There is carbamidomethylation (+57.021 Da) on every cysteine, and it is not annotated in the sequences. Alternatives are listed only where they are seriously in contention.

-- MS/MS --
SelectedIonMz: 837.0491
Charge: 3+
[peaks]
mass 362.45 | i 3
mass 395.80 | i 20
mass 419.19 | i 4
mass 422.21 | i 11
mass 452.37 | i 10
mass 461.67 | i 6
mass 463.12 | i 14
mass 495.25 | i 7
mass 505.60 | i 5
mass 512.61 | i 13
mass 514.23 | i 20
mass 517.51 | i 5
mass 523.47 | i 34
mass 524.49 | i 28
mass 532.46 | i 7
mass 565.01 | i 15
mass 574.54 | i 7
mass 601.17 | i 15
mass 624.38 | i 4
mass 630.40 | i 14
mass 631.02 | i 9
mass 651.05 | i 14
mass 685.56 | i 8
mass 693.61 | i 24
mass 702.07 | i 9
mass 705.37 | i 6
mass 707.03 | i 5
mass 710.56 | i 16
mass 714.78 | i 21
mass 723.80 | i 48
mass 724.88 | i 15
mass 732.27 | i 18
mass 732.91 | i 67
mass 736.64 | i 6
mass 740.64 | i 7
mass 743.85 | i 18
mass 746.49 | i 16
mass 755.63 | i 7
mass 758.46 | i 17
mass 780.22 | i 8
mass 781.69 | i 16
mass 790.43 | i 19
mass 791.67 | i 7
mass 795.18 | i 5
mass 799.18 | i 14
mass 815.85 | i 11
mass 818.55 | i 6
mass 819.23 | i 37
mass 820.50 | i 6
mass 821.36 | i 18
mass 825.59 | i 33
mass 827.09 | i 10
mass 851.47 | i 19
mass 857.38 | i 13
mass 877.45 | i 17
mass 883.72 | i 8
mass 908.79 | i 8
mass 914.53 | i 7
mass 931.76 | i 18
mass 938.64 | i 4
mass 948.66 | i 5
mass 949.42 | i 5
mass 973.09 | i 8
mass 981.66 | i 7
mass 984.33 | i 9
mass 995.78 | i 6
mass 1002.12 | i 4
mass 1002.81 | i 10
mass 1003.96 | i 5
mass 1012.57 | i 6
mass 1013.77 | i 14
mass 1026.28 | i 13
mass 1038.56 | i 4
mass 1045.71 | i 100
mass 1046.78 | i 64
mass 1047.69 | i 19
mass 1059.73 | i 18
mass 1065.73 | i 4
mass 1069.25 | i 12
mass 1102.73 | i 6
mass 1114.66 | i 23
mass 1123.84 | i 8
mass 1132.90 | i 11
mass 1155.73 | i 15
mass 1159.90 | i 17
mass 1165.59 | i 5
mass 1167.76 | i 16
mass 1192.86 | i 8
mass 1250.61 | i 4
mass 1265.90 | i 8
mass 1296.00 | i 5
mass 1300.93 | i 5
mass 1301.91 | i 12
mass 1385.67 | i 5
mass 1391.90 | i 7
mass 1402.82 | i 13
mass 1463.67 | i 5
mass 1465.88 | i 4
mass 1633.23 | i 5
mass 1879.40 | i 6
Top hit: YVVVSHTAGSSCNTPASCQQQAR picked at isotope +1 (confidence 80%); alternatively YVVVSHTAGSSCN[+0.9840]TPASCQQQAR (confidence 5%)
A deamidated peptide is hard to tell from a heavier isotope of the unmodified one.
Observed mass: 2508.125 Da (M+1 peak)
Fragment matches for the first candidate:
1045.71: y9
1046.78: y9 13C
723.80: b14-H2O 2+ or b14-NH3 2+
523.47: y9 2+
1114.66: y21-H2O 2+
395.80: y6 2+
790.43: y6
732.27: b14 2+
758.46: a7
877.45: y7
1167.76: b22 2+
630.40: y5
857.38: b8
631.02: y11 2+
702.07: y12-H2O 2+
685.56: b6
1123.84: y21 2+
914.53: b9
1463.67: b14
948.66: y8
362.45: b3

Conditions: Sample conditions: organism: Homo sapiens; material: ancient dental calculus. Digest: trypsin. MS2 resolution: low (0.5 m/z tolerance).